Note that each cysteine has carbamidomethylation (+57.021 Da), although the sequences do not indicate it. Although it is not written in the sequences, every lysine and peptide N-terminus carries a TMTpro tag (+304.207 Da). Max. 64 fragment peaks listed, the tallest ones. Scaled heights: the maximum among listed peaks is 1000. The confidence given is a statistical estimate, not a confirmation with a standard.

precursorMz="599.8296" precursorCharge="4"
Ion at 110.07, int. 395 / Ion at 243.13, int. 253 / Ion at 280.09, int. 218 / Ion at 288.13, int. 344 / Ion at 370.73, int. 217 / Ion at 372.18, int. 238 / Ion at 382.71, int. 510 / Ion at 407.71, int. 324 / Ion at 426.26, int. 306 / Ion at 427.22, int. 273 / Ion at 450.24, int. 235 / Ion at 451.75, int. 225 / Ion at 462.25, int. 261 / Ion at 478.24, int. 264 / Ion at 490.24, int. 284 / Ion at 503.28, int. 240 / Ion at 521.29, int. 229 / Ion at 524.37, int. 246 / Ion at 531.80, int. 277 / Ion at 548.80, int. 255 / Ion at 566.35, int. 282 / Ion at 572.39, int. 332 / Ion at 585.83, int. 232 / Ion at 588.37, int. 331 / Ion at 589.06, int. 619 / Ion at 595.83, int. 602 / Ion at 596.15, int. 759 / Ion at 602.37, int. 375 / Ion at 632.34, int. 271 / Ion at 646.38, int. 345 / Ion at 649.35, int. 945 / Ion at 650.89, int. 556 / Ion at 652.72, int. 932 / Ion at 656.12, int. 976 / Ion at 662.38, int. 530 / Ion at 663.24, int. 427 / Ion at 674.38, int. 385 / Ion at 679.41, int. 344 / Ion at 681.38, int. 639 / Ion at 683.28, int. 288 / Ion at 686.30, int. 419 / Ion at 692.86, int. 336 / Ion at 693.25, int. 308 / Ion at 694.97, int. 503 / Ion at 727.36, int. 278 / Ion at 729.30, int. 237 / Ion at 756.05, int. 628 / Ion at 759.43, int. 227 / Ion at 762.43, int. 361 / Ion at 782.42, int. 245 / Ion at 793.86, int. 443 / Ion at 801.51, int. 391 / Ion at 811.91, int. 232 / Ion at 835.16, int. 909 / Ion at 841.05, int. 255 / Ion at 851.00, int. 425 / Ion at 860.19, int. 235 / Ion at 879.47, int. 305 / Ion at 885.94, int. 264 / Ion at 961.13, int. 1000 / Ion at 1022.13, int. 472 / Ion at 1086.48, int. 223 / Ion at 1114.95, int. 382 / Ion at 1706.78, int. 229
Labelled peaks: 566.35 is y2 +DK, 681.38 is y3 +N[Deamidated], 782.42 is y4 +T, 879.47 is y5 +P, 674.38 is y9++, 521.29 is b2 +ES, 649.35 is b3 +Q, 762.43 is b4 +I, 382.71 is y4-H2O++, 503.28 is b2-H2O
Proposed peptide: ESQISAEIELLPTN[Deamidated]DK 0.99
Modified residues: deamidation on N14 | Formula: C92[13C]14H176N20[15N]4O37 | Monoisotopic mass: 2395.2979 Da | Explained intensity: 17% | Bond coverage: 8 of 15 | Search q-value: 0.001 | Source protein: AP-2 complex subunit mu (AP2M1, Q96CW1) | Residues: 363-378 | Order not fixed by the main ion series: E1-S2, S5-E7, I8-L11, D15-K16

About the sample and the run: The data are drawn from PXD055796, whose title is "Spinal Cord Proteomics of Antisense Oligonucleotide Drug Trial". The material is from Homo sapiens. The sample: run type: fraction series; material: spinal cord tissue; extract: high-pH reversed-phase peptide fraction; fraction: 55. Digestion of the proteins employed trypsin. Fragmentation was carried out by HCD, with Orbitrap Astral as the instrument.